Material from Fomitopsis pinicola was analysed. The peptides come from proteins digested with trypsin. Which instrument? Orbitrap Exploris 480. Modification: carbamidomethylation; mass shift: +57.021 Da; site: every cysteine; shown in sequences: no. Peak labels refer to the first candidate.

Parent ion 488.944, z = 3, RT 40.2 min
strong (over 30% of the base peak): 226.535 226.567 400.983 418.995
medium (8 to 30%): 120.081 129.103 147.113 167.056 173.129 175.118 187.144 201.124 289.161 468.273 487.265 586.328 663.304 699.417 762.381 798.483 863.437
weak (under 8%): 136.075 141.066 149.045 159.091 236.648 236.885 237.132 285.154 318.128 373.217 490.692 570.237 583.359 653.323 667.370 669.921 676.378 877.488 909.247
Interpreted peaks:
- 175.12: y(1) +R
- 487.27: y(5)
- 586.33: y(6) +V
- 699.42: y(7) +L
- 798.48: y(8) +V
- 468.27: y(9)^2+ +H
- 676.38: y(13)^2+
- 201.12: b(2) +LS
- 285.15: y(6)-NH3^2+
- 667.37: y(13)-H2O^2+
- 173.13: a(2)
Candidates:
* LSETVHVLVGTPGR, probability 0.99
Modifications: none | Molecular formula: C64H109N19O20 | Theoretical neutral mass: 1463.8096 Da | Share of listed intensity explained: 19% | Cleavages seen: 8 of 13 | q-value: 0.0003 | Protein: RNA helicase (FOMPIDRAFT_101552, S8DPP3) | Precursor neutral mass: 1463.810 Da | Order taken from the database: E3-V5, G10-G13